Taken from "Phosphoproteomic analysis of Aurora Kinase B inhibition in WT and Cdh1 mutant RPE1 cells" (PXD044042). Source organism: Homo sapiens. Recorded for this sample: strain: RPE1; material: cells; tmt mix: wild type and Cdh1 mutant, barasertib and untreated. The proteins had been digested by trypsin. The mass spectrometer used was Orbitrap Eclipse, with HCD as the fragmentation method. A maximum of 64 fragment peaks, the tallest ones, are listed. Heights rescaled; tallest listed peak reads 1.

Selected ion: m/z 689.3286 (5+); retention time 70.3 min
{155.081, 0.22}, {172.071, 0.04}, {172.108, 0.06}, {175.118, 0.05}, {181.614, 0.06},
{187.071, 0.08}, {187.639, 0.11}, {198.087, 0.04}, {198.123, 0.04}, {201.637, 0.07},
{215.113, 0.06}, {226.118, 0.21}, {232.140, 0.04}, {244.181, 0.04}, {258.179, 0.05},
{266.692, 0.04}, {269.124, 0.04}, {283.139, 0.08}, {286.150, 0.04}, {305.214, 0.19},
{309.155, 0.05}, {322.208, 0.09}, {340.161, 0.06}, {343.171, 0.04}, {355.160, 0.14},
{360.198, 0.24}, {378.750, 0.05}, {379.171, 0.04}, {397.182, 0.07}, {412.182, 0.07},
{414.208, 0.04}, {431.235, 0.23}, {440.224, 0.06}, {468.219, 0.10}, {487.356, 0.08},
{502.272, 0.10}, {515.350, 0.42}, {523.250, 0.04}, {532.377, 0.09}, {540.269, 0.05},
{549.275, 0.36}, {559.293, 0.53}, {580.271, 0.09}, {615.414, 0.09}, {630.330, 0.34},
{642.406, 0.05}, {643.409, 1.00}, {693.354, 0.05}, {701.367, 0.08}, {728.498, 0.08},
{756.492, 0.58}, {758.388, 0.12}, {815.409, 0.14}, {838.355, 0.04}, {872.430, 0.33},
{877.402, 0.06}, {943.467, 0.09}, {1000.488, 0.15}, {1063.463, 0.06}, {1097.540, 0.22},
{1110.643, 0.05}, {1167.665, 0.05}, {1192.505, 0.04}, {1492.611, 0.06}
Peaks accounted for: 175.12 is y1 +R, 232.14 is y2 +G, 360.20 is y4 +GA, 431.24 is y5 +A, 502.27 is y6 +A, 559.29 is y7 +G, 630.33 is y8 +A, 701.37 is y9 +A, 758.39 is y10 +G, 815.41 is y11 +G, 872.43 is y12 +G, 943.47 is y13 +A, 1000.49 is y14 +G, 1097.54 is y15 +P, 549.28 is y15^2+, 515.35 is b2 +[TMTpro]-PL, 643.41 is b3 +Q, 756.49 is b4 +L, 1110.64 is b8, 1167.67 is b9 +G, 215.11 is y2-NH3, 286.15 is y3-NH3, 343.17 is y4-NH3, 414.21 is y5-NH3, 487.36 is a2, 615.41 is a3, 728.50 is a4, 155.08 is int PG, 172.07 is int GGG, 187.07 is int EG, 226.12 is int PGA, 283.14 is int PGAG, 340.16 is int PGAGG, 355.16 is int PGAE, 397.18 is int PGAGGG, 412.18 is int PGAEG, 305.21 is cleaved tag
Best match: [TMTpro]-PLQLPGAEGPAIS[Phospho]DGEEGGGEPGAGGGAAGAAGAGR (prob. 0.99)
Matched intensity: 81%
Bonds covered: 19 of 35
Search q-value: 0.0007